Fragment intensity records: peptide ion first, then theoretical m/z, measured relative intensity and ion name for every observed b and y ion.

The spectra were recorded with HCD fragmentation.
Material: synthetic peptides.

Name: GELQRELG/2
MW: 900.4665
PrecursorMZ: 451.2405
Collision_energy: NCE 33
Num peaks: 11
187.071 569 b2
189.123 110 y2
292.661 20 b5++
300.155 70 b3
358.208 50 y6++
474.267 370 y4
584.315 290 b5
602.326 799 y5
713.358 300 b6
715.410 999 y6
826.442 20 b7

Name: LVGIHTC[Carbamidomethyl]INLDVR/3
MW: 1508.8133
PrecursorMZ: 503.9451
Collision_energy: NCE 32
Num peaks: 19
175.119 70 y1
213.160 150 b2
270.181 10 b3
274.187 999 y2
389.214 90 y3
391.205 20 b7++
502.298 70 y4
564.285 440 y9++
616.341 170 y5
620.827 30 y10++
649.338 529 y11++
698.872 290 y12++
729.425 90 y6
781.403 60 b7
889.456 190 y7
894.487 20 b8
990.504 380 y8
1008.530 30 b9
1127.563 40 y9

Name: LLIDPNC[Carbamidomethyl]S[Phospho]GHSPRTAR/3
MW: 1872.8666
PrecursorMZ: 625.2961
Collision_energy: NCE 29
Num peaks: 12
175.119 90 y1
227.175 899 b2
246.156 20 y2
300.682 190 y5++
340.259 60 b3
455.286 110 b4
524.738 20 y9++
600.358 170 y5
604.753 60 y10++
710.301 999 y12++
767.814 290 y13++
824.357 280 y14++